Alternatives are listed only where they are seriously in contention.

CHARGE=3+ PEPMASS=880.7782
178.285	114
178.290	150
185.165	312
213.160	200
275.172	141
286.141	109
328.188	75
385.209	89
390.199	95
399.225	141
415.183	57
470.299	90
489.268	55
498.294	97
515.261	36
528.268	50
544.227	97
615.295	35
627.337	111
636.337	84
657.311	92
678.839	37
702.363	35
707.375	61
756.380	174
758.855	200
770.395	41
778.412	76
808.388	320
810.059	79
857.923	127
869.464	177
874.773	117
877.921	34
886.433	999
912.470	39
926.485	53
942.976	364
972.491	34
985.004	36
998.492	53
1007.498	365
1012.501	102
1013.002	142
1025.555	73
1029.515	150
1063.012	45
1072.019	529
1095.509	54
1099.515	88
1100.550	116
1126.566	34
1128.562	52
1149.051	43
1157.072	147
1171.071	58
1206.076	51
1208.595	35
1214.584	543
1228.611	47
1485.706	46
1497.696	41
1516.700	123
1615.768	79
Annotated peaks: y18(2+) at 886.433; y24(2+) at 1214.584; y21(2+) at 1072.019; y20(2+) at 1007.498; y19(2+) at 942.976; y16(2+) at 808.388; a2 at 185.165; b2 at 213.160; y15(2+) at 758.855; b8 at 869.464; b7 at 756.380; y11 at 1029.515; y23(2+) at 1157.072; y3 at 275.172; int(EIGV) at 399.225; y17(2+) at 857.923; y15 at 1516.700; precursor-H2O(3+) at 874.773; y12 at 1100.550; b6 at 627.337; int(DGL) at 286.141; b5 at 498.294; y4 at 390.199; a5 at 470.299; b4 at 385.209; y6 at 636.337; y24(3+) at 810.059; y16 at 1615.768; y8 at 778.412; b3 at 328.188; b10 at 1025.555; y7 at 707.375; int(DGLE) at 415.183; y5 at 489.268; y20-H2O(2+) at 998.492; b9 at 926.485; y22(2+) at 1128.562; y24-NH3(2+) at 1206.076; y13 at 1228.611; y21-H2O(2+) at 1063.012; y14(2+) at 678.839; y11(2+) at 515.261; y10 at 972.491; y18-NH3(2+) at 877.921
Peptide: LVDGLEEIGVVC[Carbamidomethyl]QQAGGHAAFVDAGK
Confidence: near certain, 99%
Mods: carbamidomethylation on C12 | Theoretical neutral mass: 2639.3014 Da | Precursor error: +4.3 ppm | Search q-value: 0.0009 | From protein: Tryptophanase (tnaA, Q8XB34) | Protein positions: 341-366 | Protein's organism: Escherichia coli

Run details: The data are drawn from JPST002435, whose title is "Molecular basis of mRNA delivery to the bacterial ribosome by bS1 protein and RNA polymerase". Biological source: Escherichia coli. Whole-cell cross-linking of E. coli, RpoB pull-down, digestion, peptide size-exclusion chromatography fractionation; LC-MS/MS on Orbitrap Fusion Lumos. Sample details: fraction: peptide SEC fraction 8. The protease here was trypsin. For these measurements the instrument was Orbitrap Fusion Lumos and fragmentation was done by HCD.